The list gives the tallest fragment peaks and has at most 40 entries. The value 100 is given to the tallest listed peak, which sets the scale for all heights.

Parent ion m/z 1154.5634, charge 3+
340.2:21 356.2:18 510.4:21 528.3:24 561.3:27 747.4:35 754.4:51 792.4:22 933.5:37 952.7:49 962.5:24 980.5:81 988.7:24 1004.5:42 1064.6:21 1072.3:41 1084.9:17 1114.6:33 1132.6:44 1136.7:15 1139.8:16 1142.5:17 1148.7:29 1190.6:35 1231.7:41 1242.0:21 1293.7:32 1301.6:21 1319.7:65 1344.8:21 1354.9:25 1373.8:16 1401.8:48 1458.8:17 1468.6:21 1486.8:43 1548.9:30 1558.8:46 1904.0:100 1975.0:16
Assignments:
* 561.3 = y6
* 747.4 = y7 +W
* 933.5 = y8 +W
* 1004.5 = y9 +A
* 1132.6 = y10 +Q
* 1231.7 = y11 +V
* 1344.8 = y12 +L
* 1401.8 = y13 +G
* 1548.9 = y14 +F
* 1904.0 = y17 +PEE
* 952.7 = y17^2
* 1975.0 = y18 +A
* 1072.3 = y20^2 +PA
* 1136.7 = y21^2 +E
* 1242.0 = y23^2 +PI
* 1354.9 = y25^2 +PE
* 528.3 = b7
* 754.4 = b9 +PE
* 980.5 = b11 +PE
* 1190.6 = b13 +PI
* 1319.7 = b14 +E
* 1558.8 = b17 +PAA
* 1114.6 = y10-18
* 1458.8 = y27-18^2
* 510.4 = b7-18
* 962.5 = b11-18
* 1301.6 = b14-18
* 1148.7 = p-18^3
Peptide candidates: {"TPGGGSAPEPEPIEPAAPEEFGLVQAWWGDGKGK": "90%"}
Modified residues: none
Elemental formula: C157H229N39O50
Monoisotopic mass: 3460.6575 Da
Error: +3.1 ppm
Cleavages seen: 16 of 33
Observed mass: 3460.668 Da
Order not fixed by the main ion series: T1-A7, P8-E9, P10-E11, P12-I13, P15-A16, P18-E20, G29-K34

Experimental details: Conditions of this sample: run type: fraction series; organism: Candidatus Nanohaloarchaeum antarcticus with Halorubrum lacusprofundi (enrichment co-culture); material: cells (whole cell protein extract); extract: SDS-PAGE gel slice, in-gel trypsin digest; fraction: gel slice below 52 kDa. The enzyme used for digestion was trypsin. Acquired on Orbitrap Fusion Lumos. Low-resolution MS/MS; allow 0.5 m/z on fragment masses.